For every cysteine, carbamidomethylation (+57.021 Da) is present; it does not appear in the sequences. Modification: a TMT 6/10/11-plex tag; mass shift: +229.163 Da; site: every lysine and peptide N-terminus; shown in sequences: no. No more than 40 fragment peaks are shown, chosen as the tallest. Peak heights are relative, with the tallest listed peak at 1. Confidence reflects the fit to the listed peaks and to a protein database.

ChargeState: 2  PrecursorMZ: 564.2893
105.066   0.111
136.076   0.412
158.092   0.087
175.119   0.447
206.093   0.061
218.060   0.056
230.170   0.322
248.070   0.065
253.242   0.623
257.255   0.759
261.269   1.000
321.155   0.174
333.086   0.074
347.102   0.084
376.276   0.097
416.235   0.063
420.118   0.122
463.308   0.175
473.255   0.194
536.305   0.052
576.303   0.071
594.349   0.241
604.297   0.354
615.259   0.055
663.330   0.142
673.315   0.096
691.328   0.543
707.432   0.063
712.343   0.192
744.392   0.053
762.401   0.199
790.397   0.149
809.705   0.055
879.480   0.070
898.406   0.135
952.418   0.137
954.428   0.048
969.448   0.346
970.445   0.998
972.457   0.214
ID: GEGMSVYR
Conf.: confident
PTMs: only the fixed ones
Error: -0.3 ppm
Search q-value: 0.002
Source protein: DnaJ homolog subfamily A member 2 (MGAL_10B049415, A0A8B6CJG7)
Protein positions: 270-277
Observed mass: 1126.564 Da
Assignments: Y immonium 136.076 | y1-NH3 158.092 | y1 175.119 | whole tag 230.170 | y2-NH3 321.155 | b2 416.235 | b3 473.255 | a4 576.303 | b4 604.297 | a5 663.330 | b5-H2O 673.315 | b5 691.328 | y6 712.343 | a6 762.401 | b6 790.397

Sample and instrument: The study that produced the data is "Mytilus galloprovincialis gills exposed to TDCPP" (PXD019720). Source organism: Mytilus galloprovincialis. The sample: run type: fraction series; material: gills; mixed conditions: control, solvent control (acetone) and TDCPP 10 µg/L at 7 and 28 days; extract: high pH reversed-phase peptide fraction; fraction: fraction 2. The protein sample was treated with trypsin for digestion. Instrument = LTQ Orbitrap Elite.